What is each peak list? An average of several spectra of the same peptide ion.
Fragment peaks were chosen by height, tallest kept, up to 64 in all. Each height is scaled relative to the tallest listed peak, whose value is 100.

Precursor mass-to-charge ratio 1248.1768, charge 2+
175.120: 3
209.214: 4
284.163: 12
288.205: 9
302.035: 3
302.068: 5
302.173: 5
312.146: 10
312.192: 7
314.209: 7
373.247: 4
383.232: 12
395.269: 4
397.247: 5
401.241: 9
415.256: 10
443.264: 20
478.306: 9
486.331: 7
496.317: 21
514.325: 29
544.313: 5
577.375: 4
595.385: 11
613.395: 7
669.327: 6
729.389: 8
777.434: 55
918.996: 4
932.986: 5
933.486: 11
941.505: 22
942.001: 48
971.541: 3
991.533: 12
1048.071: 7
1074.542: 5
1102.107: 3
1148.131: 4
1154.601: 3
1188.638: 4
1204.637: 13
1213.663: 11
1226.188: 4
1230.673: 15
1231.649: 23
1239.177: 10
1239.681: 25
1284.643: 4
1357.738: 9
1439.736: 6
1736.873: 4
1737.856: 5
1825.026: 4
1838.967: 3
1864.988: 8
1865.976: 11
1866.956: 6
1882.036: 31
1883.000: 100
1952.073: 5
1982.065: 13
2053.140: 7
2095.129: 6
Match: VTTVLVPSQLQDKN[Deamidated]NKGQTPAQK
ID confidence: fair, 75%
Competing matches: VTTVLVPSQLQDKNN[Deamidated]KGQTPAQK (speculative, 5%)
Localization is not certain.
Labelled peaks for the leading candidate:
175.120: 3 unknown
209.214: 4 unknown
284.163: 12 b3-H2O
288.205: 9 unknown
302.035: 3 unknown
302.068: 5 unknown
302.173: 5 b3
312.146: 10 unknown
312.192: 7 unknown
314.209: 7 int. TVL
373.247: 4 a4
383.232: 12 b4-H2O
395.269: 4 unknown
397.247: 5 int. LVPS
401.241: 9 b4
415.256: 10 int. TTVL
443.264: 20 y4
478.306: 9 unknown
486.331: 7 a5
496.317: 21 b5-H2O
514.325: 29 b5
544.313: 5 y5
577.375: 4 unknown
595.385: 11 b6-H2O
613.395: 7 b6
669.327: 6 int. PSQLQD
729.389: 8 y7
777.434: 55 unknown
918.996: 4 unknown
932.986: 5 y17-H2O++
933.486: 11 y17-NH3++
941.505: 22 unknown
942.001: 48 y17++
971.541: 3 y9
991.533: 12 y18++
1048.071: 7 y19++
1074.542: 5 unknown
1102.107: 3 b21-H2O++
1148.131: 4 y21++
1154.601: 3 unknown
1188.638: 4 unknown
1204.637: 13 unknown
1213.663: 11 unknown
1226.188: 4 unknown
1230.673: 15 unknown
1231.649: 23 unknown
1239.177: 10 parent-H2O++
1239.681: 25 parent-NH3++
1284.643: 4 unknown
1357.738: 9 unknown
1439.736: 6 y13-H2O
1736.873: 4 unknown
1737.856: 5 unknown
1825.026: 4 unknown
1838.967: 3 unknown
1864.988: 8 y17-H2O
1865.976: 11 y17-NH3
1866.956: 6 y17-NH3 iso1
1882.036: 31 unknown
1883.000: 100 y17
1952.073: 5 b18
1982.065: 13 y18
2053.140: 7 b19
2095.129: 6 y19

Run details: The sample is from Escherichia coli. The spectra were recorded with HCD fragmentation.